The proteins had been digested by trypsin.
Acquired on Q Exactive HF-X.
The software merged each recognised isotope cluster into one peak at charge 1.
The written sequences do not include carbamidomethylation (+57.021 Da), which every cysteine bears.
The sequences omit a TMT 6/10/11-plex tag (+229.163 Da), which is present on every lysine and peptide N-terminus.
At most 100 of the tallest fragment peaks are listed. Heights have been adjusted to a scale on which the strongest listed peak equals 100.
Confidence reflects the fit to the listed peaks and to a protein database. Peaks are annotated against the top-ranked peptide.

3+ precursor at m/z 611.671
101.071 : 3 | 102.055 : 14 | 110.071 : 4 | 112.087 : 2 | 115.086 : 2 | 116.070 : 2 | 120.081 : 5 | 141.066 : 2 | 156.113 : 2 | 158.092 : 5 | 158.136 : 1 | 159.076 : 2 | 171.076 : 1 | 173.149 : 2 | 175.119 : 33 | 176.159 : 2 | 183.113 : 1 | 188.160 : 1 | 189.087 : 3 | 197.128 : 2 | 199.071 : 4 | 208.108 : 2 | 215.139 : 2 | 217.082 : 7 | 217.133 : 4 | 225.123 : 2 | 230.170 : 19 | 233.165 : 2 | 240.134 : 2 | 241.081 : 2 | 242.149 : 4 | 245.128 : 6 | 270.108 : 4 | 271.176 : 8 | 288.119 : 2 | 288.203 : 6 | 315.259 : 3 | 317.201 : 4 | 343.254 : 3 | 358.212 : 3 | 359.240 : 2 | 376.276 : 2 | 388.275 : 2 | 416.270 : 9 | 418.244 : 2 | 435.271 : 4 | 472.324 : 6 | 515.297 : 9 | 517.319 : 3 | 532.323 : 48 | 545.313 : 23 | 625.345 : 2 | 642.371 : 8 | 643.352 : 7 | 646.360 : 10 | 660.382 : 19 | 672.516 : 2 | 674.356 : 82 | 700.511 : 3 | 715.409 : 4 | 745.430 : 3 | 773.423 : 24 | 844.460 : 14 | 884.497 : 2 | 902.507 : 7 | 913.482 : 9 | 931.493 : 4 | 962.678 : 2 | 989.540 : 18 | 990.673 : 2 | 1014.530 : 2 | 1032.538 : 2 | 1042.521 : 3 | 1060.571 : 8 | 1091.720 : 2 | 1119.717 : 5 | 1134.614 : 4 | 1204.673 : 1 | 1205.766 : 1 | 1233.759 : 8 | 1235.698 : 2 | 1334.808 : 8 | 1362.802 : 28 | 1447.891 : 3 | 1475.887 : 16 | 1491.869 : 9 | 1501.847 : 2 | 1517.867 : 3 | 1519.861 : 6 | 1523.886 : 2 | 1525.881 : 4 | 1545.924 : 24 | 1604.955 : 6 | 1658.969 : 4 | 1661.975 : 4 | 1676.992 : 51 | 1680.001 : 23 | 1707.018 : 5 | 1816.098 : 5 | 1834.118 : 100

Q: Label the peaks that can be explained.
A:
101.07: Q immonium
102.06: E immonium
112.09: R-NH3 immonium
120.08: F immonium
141.07: internal AS-H2O
158.09: y1-NH3
159.08: internal AS
175.12: y1
189.09: internal SE-CO
199.07: internal SE-H2O
217.08: internal SE
217.13: internal PF-CO
230.17: intact tag
242.15: internal IQ
245.13: internal PF
270.11: internal ASE-H2O
271.18: y2-NH3
288.12: internal ASE
288.20: y2
317.20: b1
358.21: internal PFL
388.28: a2
416.27: b2
418.24: y3-NH3
435.27: y3
515.30: y4-NH3
517.32: a3
532.32: y4
545.31: b3
643.35: y5-NH3
646.36: a4
660.38: y5
674.36: b4
745.43: a5
773.42: b5
844.46: b6
884.50: y7-H2O
902.51: y7
913.48: b7-H2O
931.49: b7
989.54: y8
1042.52: b8-H2O
1060.57: y9

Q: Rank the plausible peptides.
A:
  SVEEVASEIQPFLR	0.99

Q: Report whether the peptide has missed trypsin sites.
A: Count: 0.